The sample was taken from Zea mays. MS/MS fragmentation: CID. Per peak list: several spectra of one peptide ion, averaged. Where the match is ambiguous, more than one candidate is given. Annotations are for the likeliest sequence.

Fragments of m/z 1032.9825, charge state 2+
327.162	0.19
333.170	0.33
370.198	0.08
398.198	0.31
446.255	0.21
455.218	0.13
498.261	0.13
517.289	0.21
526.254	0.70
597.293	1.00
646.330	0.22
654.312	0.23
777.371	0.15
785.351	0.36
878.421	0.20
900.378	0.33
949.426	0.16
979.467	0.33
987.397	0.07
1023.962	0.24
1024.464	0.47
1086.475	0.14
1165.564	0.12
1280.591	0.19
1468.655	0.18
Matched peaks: 333.17 y_3, 446.26 y_4, 517.29 y_5, 646.33 y_6, 777.37 y_7, 878.42 y_8, 979.47 y_9, 1165.56 y_11, 1280.59 y_12, 1468.66 y_14, 327.16 b_4, 398.20 b_5, 455.22 b_6, 526.25 b_7, 597.29 b_8, 654.31 b_9, 785.35 b_10, 900.38 b_11, 987.40 b_12, 1086.48 b_13, 370.20 a_5, 498.26 a_7, 1023.96 precursor-H2O++, 1024.46 precursor-NH3++
Matches:
- PASAAGAAGMDSVTTMEAIGEK 99%
Formula: C84H141N23O33S2 | Calculated mass: 2063.9504 Da | Stretches of unproven order: P1-A4, G20-K22